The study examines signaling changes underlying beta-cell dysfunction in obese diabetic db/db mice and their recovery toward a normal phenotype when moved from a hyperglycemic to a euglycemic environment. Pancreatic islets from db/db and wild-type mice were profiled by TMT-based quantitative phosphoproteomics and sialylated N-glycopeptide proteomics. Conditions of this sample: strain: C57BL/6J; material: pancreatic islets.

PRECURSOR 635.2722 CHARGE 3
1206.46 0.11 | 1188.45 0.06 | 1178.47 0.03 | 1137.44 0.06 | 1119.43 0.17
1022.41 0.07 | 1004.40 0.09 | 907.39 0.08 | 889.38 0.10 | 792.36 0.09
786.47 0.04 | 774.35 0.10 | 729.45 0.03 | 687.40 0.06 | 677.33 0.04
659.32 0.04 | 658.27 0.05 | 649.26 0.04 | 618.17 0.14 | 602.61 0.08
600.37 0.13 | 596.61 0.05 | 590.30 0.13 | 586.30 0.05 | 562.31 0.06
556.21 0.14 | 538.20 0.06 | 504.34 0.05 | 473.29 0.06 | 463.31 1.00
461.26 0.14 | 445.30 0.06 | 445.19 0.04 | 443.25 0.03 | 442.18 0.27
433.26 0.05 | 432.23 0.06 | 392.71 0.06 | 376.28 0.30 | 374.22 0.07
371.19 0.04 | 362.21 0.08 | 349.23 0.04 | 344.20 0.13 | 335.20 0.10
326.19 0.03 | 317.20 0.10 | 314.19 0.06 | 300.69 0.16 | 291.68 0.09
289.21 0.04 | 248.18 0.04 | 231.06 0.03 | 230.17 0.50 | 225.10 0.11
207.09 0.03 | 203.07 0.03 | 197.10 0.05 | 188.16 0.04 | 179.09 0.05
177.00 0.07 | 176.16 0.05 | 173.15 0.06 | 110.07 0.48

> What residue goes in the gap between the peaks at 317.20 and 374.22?
The difference is 57.02, which corresponds to glycine (G), residue mass 57.02.

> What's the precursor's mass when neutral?
Neutral mass: 1902.795 Da; formula: (m/z − 1.00728) × 3.

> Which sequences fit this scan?
(tmt)-SGSESDDDDS(ph)HSK(tmt) [85%]; alternatively (tmt)-SGSES(ph)DDDDSHSK(tmt) [10%]
The peaks do not settle the modification site.

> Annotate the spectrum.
[(463.31, "y2"), (230.17, "intact tag"), (110.07, "immonium H"), (376.28, "y1"), (1119.43, "b9-18"), (300.69, "y3^2"), (461.26, "b3"), (600.37, "y3"), (590.30, "b4"), (225.10, "internal HS"), (1206.46, "b10-98"), (889.38, "b7-18"), (774.35, "b6-18"), (317.20, "b1"), (335.20, "y4-98^2"), (1004.40, "b8-18"), (291.68, "y3-18^2"), (792.36, "b6"), (602.61, "precursor-98^3"), (907.39, "b7"), (374.22, "b2"), (1022.41, "b8"), (392.71, "y5-98^2"), (445.30, "y2-18"), (1137.44, "b9"), (562.31, "a4"), (433.26, "a3"), (197.10, "internal HS-28"), (289.21, "a1"), (677.33, "b5"), (659.32, "b5-18"), (231.06, "internal DD"), (443.25, "b3-18"), (207.09, "internal HS-18"), (203.07, "internal SD")]

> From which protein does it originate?
Pre-mRNA-processing factor 40 homolog A (Prpf40a, Q9R1C7), residues 826 to 838.

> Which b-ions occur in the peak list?
b1, b2, b3, b4, b5, b6, b7, b8 and b9.

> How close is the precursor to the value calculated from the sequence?
Compared with the calculated m/z (635.2701), the error amounts to +3.2 ppm.